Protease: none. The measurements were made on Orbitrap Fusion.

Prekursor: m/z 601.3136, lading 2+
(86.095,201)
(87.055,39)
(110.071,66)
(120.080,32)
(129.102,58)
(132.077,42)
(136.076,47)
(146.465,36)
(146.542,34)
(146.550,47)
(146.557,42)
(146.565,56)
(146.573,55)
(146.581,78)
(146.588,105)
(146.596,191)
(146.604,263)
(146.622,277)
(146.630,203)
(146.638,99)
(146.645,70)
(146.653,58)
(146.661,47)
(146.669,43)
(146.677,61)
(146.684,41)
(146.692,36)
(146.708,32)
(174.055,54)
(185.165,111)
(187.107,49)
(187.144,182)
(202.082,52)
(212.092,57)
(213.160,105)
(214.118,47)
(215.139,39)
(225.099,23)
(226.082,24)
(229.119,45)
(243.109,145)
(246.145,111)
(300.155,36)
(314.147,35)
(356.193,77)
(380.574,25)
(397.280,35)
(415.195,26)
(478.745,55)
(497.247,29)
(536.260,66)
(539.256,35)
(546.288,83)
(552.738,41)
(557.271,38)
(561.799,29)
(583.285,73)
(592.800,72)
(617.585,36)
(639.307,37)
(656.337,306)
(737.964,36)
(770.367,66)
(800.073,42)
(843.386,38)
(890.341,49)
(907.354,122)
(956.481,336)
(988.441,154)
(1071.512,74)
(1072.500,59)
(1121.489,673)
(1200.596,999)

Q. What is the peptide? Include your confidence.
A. {"NQISNVSNVNL": "99%"}

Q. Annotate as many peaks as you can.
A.
y2	246.15
y5	546.29
b2	243.11
b3	356.19
b5	557.27
b6	656.34
b9	956.48
y2-NH3	229.12
b2-H2O	225.10
b2-NH3	226.08
b5-H2O	539.26
b6-NH3	639.31
a1	87.06
precursor-NH3^2	592.80
internal NVSN	415.20
imm. L/I	86.10